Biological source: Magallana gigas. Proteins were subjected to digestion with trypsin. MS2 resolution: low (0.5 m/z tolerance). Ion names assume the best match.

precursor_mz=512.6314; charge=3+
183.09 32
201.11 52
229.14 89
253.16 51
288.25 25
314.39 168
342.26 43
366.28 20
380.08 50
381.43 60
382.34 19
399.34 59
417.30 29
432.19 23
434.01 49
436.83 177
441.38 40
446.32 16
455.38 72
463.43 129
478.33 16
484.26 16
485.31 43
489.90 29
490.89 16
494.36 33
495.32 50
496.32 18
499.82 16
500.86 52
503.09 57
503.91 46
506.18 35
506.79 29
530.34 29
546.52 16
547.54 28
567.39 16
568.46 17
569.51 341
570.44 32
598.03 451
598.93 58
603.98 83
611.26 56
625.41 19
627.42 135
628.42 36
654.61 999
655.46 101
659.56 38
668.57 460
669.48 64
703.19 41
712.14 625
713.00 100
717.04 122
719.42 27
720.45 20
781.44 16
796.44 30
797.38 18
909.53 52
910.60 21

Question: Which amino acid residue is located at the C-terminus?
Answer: Arginine, R.

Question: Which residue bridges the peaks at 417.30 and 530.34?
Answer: Measured gap 113.04 versus residue mass 113.08: a match to leucine or isoleucine (L/I).

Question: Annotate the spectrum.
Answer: 288.25 y2; 417.30 y3; 530.34 y4; 627.42 y5; 463.43 y8 2+; 569.51 y10 2+; 598.03 y11 2+; 654.61 y12 2+; 436.83 y12 3+; 712.14 y13 2+; 229.14 b2; 342.26 b3; 611.26 b6; 796.44 b8; 909.53 b9; 455.38 b9 2+; 201.11 a2; 314.39 y5 2+ or a3; 628.42 y5 13C; 797.38 b8 13C; 910.60 b9 13C

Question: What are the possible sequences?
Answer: IDLGPDGKLPLEIR
Reliability: 0.99
Could also be: nothing close

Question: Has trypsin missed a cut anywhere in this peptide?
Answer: Missed cleavages: 1; C-terminal to K8.

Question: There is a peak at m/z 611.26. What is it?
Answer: The signal at m/z 611.26 corresponds to b6, namely the first 6 residues (IDLGPD), charge 1+.

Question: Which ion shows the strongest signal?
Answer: You are looking at y12 2+ at m/z 654.61, which corresponds to the last 12 residues (LGPDGKLPLEIR), charge 2+.